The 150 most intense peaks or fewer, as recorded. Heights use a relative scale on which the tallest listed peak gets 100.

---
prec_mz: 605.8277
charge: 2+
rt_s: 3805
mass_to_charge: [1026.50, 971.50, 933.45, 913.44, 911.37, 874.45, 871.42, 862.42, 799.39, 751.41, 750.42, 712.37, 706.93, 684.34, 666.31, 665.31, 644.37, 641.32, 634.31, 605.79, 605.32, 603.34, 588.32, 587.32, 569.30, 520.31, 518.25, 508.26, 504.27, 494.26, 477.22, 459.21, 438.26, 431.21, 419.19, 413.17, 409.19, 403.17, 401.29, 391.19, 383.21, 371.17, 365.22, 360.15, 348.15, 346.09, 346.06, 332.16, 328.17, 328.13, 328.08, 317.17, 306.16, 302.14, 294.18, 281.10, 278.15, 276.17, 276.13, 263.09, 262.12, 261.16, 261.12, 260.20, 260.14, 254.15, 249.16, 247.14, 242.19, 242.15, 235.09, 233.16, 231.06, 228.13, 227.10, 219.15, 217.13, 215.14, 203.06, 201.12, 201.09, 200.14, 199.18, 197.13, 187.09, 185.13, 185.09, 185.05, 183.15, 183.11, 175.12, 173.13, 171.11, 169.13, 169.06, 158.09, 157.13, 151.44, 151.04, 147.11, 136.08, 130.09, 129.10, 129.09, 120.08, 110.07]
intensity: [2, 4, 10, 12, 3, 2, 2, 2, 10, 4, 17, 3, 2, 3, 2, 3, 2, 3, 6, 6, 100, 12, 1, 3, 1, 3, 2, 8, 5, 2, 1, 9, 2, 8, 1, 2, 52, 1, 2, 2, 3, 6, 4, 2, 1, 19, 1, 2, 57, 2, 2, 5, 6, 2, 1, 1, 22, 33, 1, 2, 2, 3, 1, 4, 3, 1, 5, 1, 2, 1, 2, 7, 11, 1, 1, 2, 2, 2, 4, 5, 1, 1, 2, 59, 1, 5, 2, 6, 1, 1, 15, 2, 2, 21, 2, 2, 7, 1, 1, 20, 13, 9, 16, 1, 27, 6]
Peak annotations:
mz,ion
147.11,y1 +K
294.18,y2 +F
365.22,y3 +A
494.26,y4 +E
641.32,y5 +F
712.37,y6 +A
799.39,y7 +S
913.44,y8 +N
1026.50,y9 +I
185.13,b2 +LA
129.10,y1-H2O
130.09,y1-NH3
391.19,y7-H2O^2
157.13,a2
120.08,imm F
Call: LAINSAFEAFK
Conf.: confident, 99%
Not ruled out: none close
Modified residues: none | Chemical formula: C57H87N13O16 | Theoretical neutral mass: 1209.6394 Da | Matched intensity: 16% | Protein's organism: Apis mellifera | Measured neutral mass: 1209.641 Da

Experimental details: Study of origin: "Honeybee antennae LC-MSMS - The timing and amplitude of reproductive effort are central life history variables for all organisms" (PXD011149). Organism(s): Apis mellifera. Protease: trypsin. Tandem mass spectra were obtained on Q Exactive.